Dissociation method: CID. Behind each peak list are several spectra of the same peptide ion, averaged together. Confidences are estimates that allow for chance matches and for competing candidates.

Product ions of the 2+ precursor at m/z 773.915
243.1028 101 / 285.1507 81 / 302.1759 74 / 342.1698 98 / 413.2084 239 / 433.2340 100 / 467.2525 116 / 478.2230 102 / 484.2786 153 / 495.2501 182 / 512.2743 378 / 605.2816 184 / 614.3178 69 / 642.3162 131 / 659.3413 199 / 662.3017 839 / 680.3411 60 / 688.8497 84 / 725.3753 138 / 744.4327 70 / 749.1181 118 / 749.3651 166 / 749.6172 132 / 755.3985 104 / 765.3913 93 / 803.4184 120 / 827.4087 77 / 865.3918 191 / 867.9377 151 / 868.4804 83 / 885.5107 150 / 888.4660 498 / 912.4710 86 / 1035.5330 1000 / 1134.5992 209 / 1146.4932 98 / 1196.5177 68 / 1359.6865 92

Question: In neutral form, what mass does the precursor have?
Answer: 1545.815 Da, calculated as (m/z − 1.00728) × 2.

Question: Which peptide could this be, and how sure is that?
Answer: GINQVFIIGGDGTQK
Confidence in the match: secure, 99%

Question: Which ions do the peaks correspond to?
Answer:
433.2340,y4
605.2816,y6
662.3017,y7
888.4660,y9
1035.5330,y10
1134.5992,y11
688.8497,y13^2+
285.1507,b3
413.2084,b4
512.2743,b5
659.3413,b6
885.5107,b8
680.3411,y13-NH3^2+
495.2501,b5-NH3
642.3162,b6-NH3
755.3985,b7-NH3
868.4804,b8-NH3
484.2786,a5
765.3913,parent-NH3^2+
243.1028,int NQ
342.1698,int NQV

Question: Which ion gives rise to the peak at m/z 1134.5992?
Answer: It is y11 at m/z 1134.5992: the last 11 residues (VFIIGGDGTQK), charge 1+.